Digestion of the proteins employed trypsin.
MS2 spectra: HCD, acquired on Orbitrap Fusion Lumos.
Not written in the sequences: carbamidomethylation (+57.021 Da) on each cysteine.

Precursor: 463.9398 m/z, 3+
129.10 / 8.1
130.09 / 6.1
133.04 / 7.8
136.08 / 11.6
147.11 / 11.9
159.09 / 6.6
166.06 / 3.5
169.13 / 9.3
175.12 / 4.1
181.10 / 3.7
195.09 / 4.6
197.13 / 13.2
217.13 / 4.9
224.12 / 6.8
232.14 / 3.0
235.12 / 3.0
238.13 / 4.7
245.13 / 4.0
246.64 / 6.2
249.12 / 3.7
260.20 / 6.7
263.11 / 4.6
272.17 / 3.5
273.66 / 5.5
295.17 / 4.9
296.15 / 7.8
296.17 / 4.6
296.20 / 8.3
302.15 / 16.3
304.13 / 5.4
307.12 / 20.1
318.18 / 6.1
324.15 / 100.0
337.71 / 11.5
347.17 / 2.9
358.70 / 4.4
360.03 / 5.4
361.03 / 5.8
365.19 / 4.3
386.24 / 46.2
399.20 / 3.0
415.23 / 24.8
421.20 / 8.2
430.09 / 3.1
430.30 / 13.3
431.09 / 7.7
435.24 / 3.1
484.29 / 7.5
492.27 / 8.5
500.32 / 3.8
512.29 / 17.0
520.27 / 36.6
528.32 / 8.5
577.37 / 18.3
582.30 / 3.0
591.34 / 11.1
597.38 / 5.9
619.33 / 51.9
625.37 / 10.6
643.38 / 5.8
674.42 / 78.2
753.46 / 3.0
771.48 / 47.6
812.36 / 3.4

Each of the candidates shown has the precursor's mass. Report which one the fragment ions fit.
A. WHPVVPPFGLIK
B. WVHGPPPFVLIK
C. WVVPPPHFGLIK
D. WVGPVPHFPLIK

A.

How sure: very high
Ion assignments: y1 (147.11), y2 (260.20), y4 (430.30), y5 (577.37), y6 (674.42), y6++ (337.71), y7 (771.48), y7++ (386.24), b2 (324.15), b3 (421.20), b4 (520.27), b5 (619.33), b6++ (358.70), y1-H2O (129.10), y1-NH3 (130.09), a2 (296.15), a4 (492.27), a5 (591.34), PV-CO internal (169.13), PV internal (197.13), PF-CO internal (217.13), HP internal (235.12), PF internal (245.13), PVV internal (296.20), PFG internal (302.15), FGL internal (318.18), PPFG internal (399.20), PFGL internal (415.23), PPFGL internal (512.29), PFGLI internal (528.32), PPFGLI internal (625.37), immonium W (159.09)